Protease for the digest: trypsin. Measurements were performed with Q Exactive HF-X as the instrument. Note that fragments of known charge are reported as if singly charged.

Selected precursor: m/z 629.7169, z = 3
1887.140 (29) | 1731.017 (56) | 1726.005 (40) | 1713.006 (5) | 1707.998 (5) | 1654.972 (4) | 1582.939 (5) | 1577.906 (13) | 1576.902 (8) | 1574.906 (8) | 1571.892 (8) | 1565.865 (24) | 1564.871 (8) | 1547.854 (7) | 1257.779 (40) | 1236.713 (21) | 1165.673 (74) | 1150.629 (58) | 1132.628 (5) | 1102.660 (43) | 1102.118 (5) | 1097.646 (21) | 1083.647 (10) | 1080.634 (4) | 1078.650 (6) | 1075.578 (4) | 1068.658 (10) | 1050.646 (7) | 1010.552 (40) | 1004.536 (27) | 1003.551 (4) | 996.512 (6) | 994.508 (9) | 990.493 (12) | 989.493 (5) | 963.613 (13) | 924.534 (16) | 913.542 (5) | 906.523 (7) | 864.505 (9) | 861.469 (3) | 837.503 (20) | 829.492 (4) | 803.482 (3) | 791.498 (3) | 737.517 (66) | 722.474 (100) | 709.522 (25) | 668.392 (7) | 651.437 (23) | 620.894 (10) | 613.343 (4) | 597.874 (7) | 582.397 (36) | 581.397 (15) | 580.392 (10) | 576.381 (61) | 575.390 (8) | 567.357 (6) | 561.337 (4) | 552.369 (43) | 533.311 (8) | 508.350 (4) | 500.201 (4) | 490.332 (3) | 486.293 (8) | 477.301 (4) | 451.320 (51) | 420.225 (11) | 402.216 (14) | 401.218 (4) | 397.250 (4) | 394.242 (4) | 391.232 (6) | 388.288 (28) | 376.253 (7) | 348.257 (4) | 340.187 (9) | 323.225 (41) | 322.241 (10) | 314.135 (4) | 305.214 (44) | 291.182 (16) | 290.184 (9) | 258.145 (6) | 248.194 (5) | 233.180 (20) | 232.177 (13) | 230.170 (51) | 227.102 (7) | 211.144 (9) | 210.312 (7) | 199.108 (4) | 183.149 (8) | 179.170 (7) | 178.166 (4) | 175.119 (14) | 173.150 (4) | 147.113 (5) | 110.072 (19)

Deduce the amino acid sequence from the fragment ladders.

Precursor m/z 629.7169, charge 3+, neutral mass 1886.129 Da.

y ladder, starting at 19.018 for water plus a proton, read from the C-terminus:
y1 451.320: +432.302 = K(+304.21)
y2 552.369: +101.049 = T
y3 651.437: +99.068 = V
y4 722.474: +71.037 = A
y5 837.503: +115.029 = tentatively D
y6 924.534: +87.031 = S
y8 1150.629: +226.095 = a gap (could be E + P, in either order)
Remaining mass between the last y ion and MH+: 736.51 = K(+304.21) with the terminal +304.21

b ions read from the N-terminal end; the starting point is a proton (1.007):
b1 737.517: +736.510 = K(+304.21) with the terminal +304.21
b3 963.613: +226.096 = a gap (could be E + P, in either order)
b4 1050.646: +87.033 = S
b5 1165.673: +115.027 = tentatively D
b6 1236.713: +71.040 = A
Step from the last b ion to MH+ less water: 632.41 = residues not identified by this step

That gives (+304.21)-K(+304.21)[gap 226.096]S[gap 115.027]AVTK(+304.21); these steps do not settle the rest.

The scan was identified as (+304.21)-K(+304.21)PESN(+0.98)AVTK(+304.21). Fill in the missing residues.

The gap of 226.096 is PE, calculated 226.095.
The gap of 115.027 is N(+0.98), calculated 115.027.
Total: 1886.129 Da calculated, 1886.129 Da from the precursor.

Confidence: 99%
Assignments:
305.214,cleaved tag
314.135,PES internal
451.320,y1
500.201,PESN(+0.98)A internal
552.369,y2
651.437,y3
668.392,b7^2
709.522,a1
722.474,y4
737.517,b1
837.503,y5
906.523,y6-H2O
924.534,y6
963.613,b3
1050.646,b4
1132.628,y8-H2O
1150.629,y8
1165.673,b5
1236.713,b6
1887.140,precursor